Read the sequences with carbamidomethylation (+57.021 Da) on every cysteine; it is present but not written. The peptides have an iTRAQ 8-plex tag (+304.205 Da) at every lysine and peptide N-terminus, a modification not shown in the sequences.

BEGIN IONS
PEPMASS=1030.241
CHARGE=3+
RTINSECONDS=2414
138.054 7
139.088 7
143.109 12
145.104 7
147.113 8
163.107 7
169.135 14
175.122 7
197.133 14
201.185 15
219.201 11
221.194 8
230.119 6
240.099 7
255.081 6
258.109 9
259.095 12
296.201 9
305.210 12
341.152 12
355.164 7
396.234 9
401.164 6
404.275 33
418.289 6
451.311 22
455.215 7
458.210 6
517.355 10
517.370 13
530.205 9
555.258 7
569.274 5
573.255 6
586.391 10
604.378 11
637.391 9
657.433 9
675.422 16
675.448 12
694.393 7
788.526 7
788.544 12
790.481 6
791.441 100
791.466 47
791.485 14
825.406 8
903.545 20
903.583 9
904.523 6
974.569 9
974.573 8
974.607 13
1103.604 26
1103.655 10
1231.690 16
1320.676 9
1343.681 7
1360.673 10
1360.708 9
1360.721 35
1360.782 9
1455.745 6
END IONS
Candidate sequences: {"VISAIDAEQEPVVLGDDEIPGGEK": 0.99}
PTMs: only the fixed ones
Elemental formula: C121[13C]14H222N32[15N]2O47
Cleavages seen: 15 of 23
Residues the ladder does not order: S3-A4, P11-L14, G15-E18, G22-E23
Fragment matches:
305.210  tag ion
396.234  y5 2+
401.164  internal LGDD
404.275  b1
451.311  y1
455.215  internal DEIP
517.370  b2
586.391  b3-H2O
637.391  y3
657.433  b4-H2O
675.422  b4
694.393  y4
788.526  b5
791.466  y5
903.545  b6
904.523  y6
974.573  b7
1103.604  b8
1231.690  b9
1320.676  y10
1343.681  b10-NH3
1360.721  b10

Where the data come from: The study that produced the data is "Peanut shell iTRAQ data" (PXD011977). The sample was taken from Arachis hypogaea. For digestion, trypsin was used. These spectra were measured on TripleTOF 5600.